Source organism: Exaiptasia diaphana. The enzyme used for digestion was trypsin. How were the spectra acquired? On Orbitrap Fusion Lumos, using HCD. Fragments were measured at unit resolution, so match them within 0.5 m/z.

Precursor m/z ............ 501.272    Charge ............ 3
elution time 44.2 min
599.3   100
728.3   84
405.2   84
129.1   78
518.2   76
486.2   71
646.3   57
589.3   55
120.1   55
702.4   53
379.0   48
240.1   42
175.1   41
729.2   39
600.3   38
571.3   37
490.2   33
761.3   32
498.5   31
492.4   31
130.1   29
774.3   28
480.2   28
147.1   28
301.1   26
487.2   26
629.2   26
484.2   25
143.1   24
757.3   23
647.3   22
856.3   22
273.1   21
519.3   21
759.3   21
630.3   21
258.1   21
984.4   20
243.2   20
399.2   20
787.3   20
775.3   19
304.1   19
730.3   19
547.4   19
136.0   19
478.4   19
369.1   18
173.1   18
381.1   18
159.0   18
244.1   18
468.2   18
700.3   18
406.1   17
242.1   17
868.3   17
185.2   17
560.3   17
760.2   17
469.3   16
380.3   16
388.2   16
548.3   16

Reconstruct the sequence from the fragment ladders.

Precursor m/z 501.272, charge 3+, neutral mass 1500.794 Da.

y series, C-terminal end first, starting from the mass of water plus a proton (19.018):
y1 175.1: +156.1 = R
y2 304.1: +129.0 = E
y3 405.2: +101.1 = T
y4 518.2: +113.0 = L/I
y5 646.3: +128.1 = K/Q
y6 774.3: +128.0 = K/Q
End of the y ladder to MH+: 727.5 = residues not identified by this step

b series | from N-terminus | start H+ (1.007):
b(n) 399.2: +398.2 = residues not identified by this step
b(n) 486.2: +87.0 = S
b(n) 599.3: +113.1 = L/I
b(n) 728.3: +129.0 = E
b(n) 856.3: +128.0 = K/Q
b(n) 984.4: +128.1 = K/Q

Sequence with mass gaps: [398.2]SLE(K/Q)(K/Q)LTER. L is written for L/I.

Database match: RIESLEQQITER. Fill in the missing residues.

RIE accounts for the 398.2 gap (calc. 398.228).
Total: 1500.790 Da calculated, 1500.794 Da from the precursor.

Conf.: 99%
Marked peaks: {"175.1": "y1", "304.1": "y2", "405.2": "y3", "518.2": "y4", "646.3": "y5", "774.3": "y6", "399.2": "b3", "486.2": "b4", "599.3": "b5", "728.3": "b6", "856.3": "b7", "984.4": "b8", "757.3": "y6-NH3", "381.1": "b3-H2O", "468.2": "b4-H2O", "129.1": "a1", "242.1": "a2", "388.2": "y3-NH3 or y6 2+", "406.1": "y3 13C", "487.2": "b4 13C", "519.3": "y4 13C", "600.3": "b5 13C", "647.3": "y5 13C", "729.2": "b6 13C"}